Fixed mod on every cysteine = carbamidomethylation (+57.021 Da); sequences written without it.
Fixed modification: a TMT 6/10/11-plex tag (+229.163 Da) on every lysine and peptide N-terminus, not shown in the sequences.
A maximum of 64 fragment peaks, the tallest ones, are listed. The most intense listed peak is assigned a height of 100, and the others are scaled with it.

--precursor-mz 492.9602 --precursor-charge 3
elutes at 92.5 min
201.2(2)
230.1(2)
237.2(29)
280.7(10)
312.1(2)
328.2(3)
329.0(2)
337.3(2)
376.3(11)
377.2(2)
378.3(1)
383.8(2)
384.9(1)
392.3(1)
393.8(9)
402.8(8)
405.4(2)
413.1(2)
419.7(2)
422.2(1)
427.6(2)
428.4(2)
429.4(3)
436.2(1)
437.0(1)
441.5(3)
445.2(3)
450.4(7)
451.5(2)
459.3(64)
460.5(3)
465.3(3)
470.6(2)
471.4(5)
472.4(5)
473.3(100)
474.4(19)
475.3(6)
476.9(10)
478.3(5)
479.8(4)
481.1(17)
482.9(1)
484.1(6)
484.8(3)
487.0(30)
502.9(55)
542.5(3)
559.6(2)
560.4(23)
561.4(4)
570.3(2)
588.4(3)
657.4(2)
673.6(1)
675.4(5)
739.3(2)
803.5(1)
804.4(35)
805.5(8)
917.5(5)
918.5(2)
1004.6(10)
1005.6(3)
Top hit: LSTGSELSPK
Reliability: 99%
PTMs: only the fixed ones
Calculated monoisotopic mass: 1475.8601 Da
Precursor error: -0.9 ppm
Explained intensity: 79%
Bond coverage: 6 of 9
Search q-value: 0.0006
Protein: MAP7 domain-containing protein 1 (Map7d1, A2AJI0)
Protein's organism: Mus musculus
Residues whose order the peaks leave open: L1-G4
Interpreted peaks:
201.2(2) ?
230.1(2) ?
237.2(29) y2++
280.7(10) y3++
312.1(2) ?
328.2(3) ?
329.0(2) ?
337.3(2) y4++
376.3(11) y1
377.2(2) y1 13C
378.3(1) ?
383.8(2) ?
384.9(1) ?
392.3(1) ?
393.8(9) b6-H2O++
402.8(8) b6++
405.4(2) ?
413.1(2) ?
419.7(2) ?
422.2(1) ?
427.6(2) ?
428.4(2) ?
429.4(3) ?
436.2(1) ?
437.0(1) ?
441.5(3) ?
445.2(3) y6++
450.4(7) b7-H2O++
451.5(2) ?
459.3(64) b7++
460.5(3) ?
465.3(3) ?
470.6(2) ?
471.4(5) ?
472.4(5) ?
473.3(100) y2
474.4(19) y2 13C
475.3(6) ?
476.9(10) ?
478.3(5) ?
479.8(4) ?
481.1(17) ?
482.9(1) ?
484.1(6) ?
484.8(3) ?
487.0(30) parent-H2O+++
502.9(55) b8++
542.5(3) ?
559.6(2) ?
560.4(23) y3
561.4(4) y3 13C
570.3(2) b4-H2O
588.4(3) b4
657.4(2) b5-H2O
673.6(1) ?
675.4(5) b5
739.3(2) ?
803.5(1) ?
804.4(35) b6
805.5(8) b6 13C
917.5(5) b7
918.5(2) b7 13C
1004.6(10) b8
1005.6(3) b8 13C

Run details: The biological material was derived from Mus musculus. Digestion was done with trypsin. Tandem mass spectra were obtained on Orbitrap Fusion Lumos by means of CID fragmentation. Expect fragment mass errors of up to 0.5 m/z.